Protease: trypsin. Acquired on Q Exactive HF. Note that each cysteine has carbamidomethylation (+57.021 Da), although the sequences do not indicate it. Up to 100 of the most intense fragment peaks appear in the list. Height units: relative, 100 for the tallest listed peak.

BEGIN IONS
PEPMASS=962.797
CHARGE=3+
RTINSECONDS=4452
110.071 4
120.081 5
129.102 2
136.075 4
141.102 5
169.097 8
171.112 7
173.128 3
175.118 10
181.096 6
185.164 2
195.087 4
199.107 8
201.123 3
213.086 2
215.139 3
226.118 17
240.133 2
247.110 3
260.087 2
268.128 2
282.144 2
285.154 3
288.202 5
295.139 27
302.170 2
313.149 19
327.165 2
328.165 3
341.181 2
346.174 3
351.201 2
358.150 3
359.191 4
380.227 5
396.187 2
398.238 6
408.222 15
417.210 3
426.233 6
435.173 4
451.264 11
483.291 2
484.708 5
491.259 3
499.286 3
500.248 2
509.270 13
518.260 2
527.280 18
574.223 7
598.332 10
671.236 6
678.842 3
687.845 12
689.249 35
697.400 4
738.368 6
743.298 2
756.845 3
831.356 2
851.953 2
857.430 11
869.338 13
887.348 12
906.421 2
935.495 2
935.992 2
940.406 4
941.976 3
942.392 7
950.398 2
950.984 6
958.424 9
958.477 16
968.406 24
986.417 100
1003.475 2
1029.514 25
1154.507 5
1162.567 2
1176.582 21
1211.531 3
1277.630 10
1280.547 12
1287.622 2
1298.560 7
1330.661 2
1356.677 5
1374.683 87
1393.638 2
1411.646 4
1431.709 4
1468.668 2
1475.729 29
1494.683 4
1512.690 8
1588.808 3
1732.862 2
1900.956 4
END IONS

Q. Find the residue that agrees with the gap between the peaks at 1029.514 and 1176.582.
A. The interval measures 147.068 and matches phenylalanine (F), residue mass 147.068.

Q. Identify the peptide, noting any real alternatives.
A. HGYTDDPTVPAGSITPTFATCVFYIR
Certainty: firm, 99%

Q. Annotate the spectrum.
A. 175.118 [y1 +R], 288.202 [y2 +I], 451.264 [y3 +Y], 598.332 [y4 +F], 697.400 [y5 +V], 857.430 [y6 +C], 958.477 [y7 +T], 1029.514 [y8 +A], 1176.582 [y9 +F], 1277.630 [y10 +T], 1374.683 [y11 +P], 687.845 [y11^2], 1475.729 [y12 +T], 738.368 [y12^2], 1588.808 [y13 +I], 1732.862 [y15 +GS], 1900.956 [y17 +PA], 950.984 [y17^2], 195.087 [b2 +HG], 358.150 [b3 +Y], 574.223 [b5 +TD], 689.249 [b6 +D], 887.348 [b8 +PT], 986.417 [b9 +V], 1154.507 [b11 +PA], 1211.531 [b12 +G], 1298.560 [b13 +S], 1411.646 [b14 +I], 1512.690 [b15 +T], 756.845 [b15^2], 1356.677 [y11-H2O], 678.842 [y11-H2O^2], 941.976 [y17-H2O^2], 671.236 [b6-H2O], 869.338 [b8-H2O], 435.173 [b8-H2O^2], 968.406 [b9-H2O], 484.708 [b9-H2O^2], 1280.547 [b13-H2O], 1393.638 [b14-H2O], 1494.683 [b15-H2O], 958.424 [a9], 141.102 [int. PA-CO], 169.097 [int. PA], 171.112 [int. PT-CO], 173.128 [int. TV-CO], 181.096 [int. PT-H2O], 199.107 [int. PT], 201.123 [int. TV], 213.086 [int. DP], 215.139 [int. IT], 226.118 [int. PAG], 302.170 [int. SIT], 313.149 [int. PAGS], 328.165 [int. PTF-H2O], 346.174 [int. PTF], 359.191 [int. GSIT], 417.210 [int. PTFA], 426.233 [int. PAGSI], 518.260 [int. PTFAT], 527.280 [int. PAGSIT], 110.071 [Imm-H], 120.081 [Imm-F], 136.075 [Imm-Y]

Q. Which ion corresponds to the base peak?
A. m/z 986.417 is identified as b9, representing the first 9 residues (HGYTDDPTV), charge 1+.

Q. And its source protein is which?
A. Glucose-6-phosphate 1-dehydrogenase (LOC116289479, A0A6P8HAY2, Actinia tenebrosa), residues 337 to 362.